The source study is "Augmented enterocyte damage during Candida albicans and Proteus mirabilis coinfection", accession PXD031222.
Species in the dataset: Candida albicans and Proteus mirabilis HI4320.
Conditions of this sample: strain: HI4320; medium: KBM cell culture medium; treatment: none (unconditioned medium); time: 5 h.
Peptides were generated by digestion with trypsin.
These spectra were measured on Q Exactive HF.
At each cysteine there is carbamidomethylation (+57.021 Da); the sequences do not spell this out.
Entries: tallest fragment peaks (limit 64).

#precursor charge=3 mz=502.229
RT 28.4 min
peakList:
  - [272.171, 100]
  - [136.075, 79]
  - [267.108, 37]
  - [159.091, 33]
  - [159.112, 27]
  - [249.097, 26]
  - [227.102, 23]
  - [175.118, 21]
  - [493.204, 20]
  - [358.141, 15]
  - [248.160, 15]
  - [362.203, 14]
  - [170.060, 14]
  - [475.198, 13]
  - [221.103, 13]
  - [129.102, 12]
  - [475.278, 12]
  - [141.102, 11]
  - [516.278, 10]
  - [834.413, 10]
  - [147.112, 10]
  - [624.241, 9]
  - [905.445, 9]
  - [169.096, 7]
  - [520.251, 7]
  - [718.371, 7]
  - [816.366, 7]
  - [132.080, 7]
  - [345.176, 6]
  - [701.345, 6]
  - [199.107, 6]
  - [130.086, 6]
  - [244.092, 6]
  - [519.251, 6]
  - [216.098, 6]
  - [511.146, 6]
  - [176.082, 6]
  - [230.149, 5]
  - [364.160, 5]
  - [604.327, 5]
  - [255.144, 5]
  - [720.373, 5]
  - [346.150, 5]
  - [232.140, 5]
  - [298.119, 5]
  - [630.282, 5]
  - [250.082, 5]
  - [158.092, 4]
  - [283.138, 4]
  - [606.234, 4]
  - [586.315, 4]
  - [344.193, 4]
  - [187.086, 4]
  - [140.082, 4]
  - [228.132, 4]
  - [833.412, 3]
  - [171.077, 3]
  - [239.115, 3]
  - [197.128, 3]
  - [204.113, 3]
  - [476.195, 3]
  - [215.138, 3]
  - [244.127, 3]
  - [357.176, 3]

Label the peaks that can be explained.
y1-H2O at 129.102 | y1-NH3 at 130.086 | imm(Y) at 136.075 | y1 at 147.112 | y2-H2O at 230.149 | a2 at 239.115 | y2 at 248.160 | b2-H2O at 249.097 | b2 at 267.108 | y3-H2O at 344.193 | y3-NH3 at 345.176 | b3-H2O at 346.150 | int NEL at 357.176 | int PEM at 358.141 | y3 at 362.203 | b3 at 364.160 | b4-H2O at 475.198 | b4 at 493.204 | y5-H2O at 586.315 | y5 at 604.327 | b5-H2O at 606.234 | b5 at 624.241 | y6-NH3 at 701.345 | y6 at 718.371

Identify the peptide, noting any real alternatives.
- EHPEMYNELNTK 0.99

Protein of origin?
Protein RecA (recA, B4EUV6, Proteus mirabilis), residues 312 to 323.

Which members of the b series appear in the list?
b2, b3, b4 and b5.

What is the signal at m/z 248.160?
Peak m/z 248.160 -> y2: the last 2 residues (TK), charge 1+.